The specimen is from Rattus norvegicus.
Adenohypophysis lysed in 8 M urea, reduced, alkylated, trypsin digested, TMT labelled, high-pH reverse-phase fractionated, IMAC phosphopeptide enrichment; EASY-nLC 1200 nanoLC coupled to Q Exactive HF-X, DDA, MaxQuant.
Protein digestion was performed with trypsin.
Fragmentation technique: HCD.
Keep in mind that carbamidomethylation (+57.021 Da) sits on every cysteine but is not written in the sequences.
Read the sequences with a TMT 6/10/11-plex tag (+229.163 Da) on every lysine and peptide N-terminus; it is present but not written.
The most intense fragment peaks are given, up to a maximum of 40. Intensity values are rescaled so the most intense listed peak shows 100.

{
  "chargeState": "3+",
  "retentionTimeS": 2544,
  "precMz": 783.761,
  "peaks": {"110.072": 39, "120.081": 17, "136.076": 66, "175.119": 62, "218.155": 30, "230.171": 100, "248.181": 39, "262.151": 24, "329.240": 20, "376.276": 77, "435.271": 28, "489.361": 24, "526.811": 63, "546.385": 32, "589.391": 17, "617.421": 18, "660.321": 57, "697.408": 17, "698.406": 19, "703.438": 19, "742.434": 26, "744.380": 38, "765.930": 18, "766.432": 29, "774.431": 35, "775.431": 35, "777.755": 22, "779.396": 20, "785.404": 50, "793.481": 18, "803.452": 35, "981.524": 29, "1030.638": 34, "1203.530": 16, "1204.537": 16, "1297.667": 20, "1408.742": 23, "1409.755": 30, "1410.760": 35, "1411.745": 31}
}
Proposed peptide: AGSLKDPLLDDHGDFIR plus a sodium ion in place of a proton (+21.982 Da), site not determined, probability 35%
Observed mass: 2348.261 Da
What each peak is:
175.119,y1
435.271,y3
744.380,y6
660.321,y11^2
1030.638,b6
803.452,b11^2
777.755,parent-H2O^3
110.072,Imm-H
120.081,Imm-F
230.171,cleaved tag